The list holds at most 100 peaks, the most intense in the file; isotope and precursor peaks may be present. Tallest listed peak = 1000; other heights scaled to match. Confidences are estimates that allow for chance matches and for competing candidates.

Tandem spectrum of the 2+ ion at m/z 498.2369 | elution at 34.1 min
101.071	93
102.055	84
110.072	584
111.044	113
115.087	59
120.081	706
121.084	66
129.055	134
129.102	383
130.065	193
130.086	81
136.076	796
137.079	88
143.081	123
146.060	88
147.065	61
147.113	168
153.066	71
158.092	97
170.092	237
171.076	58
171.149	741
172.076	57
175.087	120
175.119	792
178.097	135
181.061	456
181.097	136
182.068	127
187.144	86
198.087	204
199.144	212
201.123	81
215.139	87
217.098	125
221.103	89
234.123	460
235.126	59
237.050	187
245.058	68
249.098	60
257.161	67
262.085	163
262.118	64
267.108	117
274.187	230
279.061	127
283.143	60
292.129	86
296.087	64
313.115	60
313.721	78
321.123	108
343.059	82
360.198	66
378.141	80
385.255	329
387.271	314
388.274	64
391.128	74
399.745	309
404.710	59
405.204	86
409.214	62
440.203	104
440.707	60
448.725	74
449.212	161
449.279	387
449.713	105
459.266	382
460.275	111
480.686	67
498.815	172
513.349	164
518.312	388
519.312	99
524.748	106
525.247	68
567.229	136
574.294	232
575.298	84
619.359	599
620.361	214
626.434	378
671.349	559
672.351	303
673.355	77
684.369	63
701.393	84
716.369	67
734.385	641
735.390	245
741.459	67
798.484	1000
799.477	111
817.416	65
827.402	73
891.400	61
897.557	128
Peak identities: 175.119 y1, 274.187 y2, 387.271 y3, 518.312 y4, 619.359 y5, 734.385 y6, 262.085 b2, 158.092 y1-NH3, 257.161 y2-NH3, 716.369 y6-H2O, 198.087 b2-CH4SO, 245.058 b2-NH3, 313.115 b3-CH4SO, 388.274 y3 13C, 519.312 y4 13C, 620.361 y5 13C, 735.390 y6 13C
Likeliest peptide: NM[+15.9949]DTMLVR (near certain)
Mods: oxidation on M2 | Formula: C39H70N12O14S2 | Monoisotopic mass: 994.4576 Da | Precursor error: +1.7 ppm | Cleavages seen: 6 of 7 | Protein match: Nuclear RNA export factor 2 (nxf2, Q9VV73) | Species: Drosophila melanogaster | Precursor neutral mass: 994.459 Da | Order taken from the database: N1-M2

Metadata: Taxon: Drosophila melanogaster. Protease used: trypsin. Mass spectrometer Q Exactive, fragmentation HCD.